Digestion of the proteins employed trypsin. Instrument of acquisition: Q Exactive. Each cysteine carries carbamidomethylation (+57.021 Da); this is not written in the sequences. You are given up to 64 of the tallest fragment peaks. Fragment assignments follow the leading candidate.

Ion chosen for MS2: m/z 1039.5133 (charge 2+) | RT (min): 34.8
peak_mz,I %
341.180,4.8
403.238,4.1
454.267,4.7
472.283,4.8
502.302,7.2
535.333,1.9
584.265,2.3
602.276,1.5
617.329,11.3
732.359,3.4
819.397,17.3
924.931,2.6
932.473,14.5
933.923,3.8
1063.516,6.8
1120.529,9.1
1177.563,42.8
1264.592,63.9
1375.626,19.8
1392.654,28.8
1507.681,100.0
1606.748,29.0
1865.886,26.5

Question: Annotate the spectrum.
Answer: y3 (403.238), b5-H2O (454.267), b5 (472.283), y4 (502.302), y5 (617.329), y6 (732.359), y7 (819.397), y18-NH3++ (924.931), y8 (932.473), y9 (1063.516), y10 (1120.529), y11 (1177.563), y12 (1264.592), y13-NH3 (1375.626), y13 (1392.654), y14 (1507.681), y15 (1606.748), y18 (1865.886)

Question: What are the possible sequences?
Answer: {"LVTGTVDQSGGMLSDDVVER": 0.99}

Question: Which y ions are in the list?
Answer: y3, y4, y5, y6, y7, y8, y9, y10, y11, y12, y13, y14, y15 and y18.

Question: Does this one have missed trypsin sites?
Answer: No missed sites.

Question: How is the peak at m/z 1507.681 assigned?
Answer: The peak at m/z 1507.681 comes from y14, that is, the last 14 residues (DQSGGMLSDDVVER), charge 1+.